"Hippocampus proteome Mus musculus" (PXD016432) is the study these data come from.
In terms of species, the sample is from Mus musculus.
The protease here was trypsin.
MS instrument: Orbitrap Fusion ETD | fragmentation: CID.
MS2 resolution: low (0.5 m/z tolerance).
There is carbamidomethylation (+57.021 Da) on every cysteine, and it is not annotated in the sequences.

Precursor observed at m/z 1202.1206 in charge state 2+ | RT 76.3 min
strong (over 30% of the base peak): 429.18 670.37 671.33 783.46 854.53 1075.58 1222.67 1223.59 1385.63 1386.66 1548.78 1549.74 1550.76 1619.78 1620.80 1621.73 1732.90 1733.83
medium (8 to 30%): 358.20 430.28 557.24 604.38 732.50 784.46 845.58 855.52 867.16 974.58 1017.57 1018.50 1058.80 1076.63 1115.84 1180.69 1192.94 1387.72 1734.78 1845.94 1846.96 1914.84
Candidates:
* [+43.0058]-MIAAQLLAYYFTELKDDQVK: leaning
Ions assigned:
y5+ 604.38
y6+ 732.50
b7+ 784.46
y7+ 845.58
b8+ 855.52
y14++ 867.16
y8+ 974.58
y18++ 1058.80
y9+ 1075.58
y9+ isotope 1076.63
parent-H2O++ 1192.94
y10+ 1222.67
y10+ isotope 1223.59
y11+ 1385.63
y11+ isotope 1386.66
y12+ 1548.78
y12+ isotope 1549.74
y13+ 1619.78
y13+ isotope 1620.80
y14+ 1732.90
y14+ isotope 1733.83
y15+ 1845.94
y15+ isotope 1846.96
b16+ 1914.84